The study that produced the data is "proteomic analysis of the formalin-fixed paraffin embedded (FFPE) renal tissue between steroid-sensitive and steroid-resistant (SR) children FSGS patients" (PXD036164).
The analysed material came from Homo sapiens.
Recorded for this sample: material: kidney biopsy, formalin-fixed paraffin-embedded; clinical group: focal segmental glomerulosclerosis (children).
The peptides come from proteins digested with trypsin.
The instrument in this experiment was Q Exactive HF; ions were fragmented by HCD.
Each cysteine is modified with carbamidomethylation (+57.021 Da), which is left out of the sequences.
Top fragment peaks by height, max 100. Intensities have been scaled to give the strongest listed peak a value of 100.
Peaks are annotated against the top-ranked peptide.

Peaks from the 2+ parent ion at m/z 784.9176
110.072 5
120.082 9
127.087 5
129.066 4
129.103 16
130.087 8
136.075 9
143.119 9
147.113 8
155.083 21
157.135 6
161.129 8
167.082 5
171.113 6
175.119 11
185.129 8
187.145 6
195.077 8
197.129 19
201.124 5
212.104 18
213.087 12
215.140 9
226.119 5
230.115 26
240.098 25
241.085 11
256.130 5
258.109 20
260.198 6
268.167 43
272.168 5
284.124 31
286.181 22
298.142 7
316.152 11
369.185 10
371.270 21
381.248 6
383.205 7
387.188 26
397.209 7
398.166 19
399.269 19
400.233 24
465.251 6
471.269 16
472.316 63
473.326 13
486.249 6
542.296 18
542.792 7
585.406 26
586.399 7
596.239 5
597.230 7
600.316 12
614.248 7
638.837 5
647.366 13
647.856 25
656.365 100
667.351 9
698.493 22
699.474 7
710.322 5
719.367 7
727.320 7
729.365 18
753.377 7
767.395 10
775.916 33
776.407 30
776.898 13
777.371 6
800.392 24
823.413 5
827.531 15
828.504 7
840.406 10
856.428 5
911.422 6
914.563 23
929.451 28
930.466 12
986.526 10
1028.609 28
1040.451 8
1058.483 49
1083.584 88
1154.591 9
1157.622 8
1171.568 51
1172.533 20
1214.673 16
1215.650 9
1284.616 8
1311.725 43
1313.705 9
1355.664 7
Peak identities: no ion series assigned
Proposed peptide: unknown
Precursor neutral mass: 1567.821 Da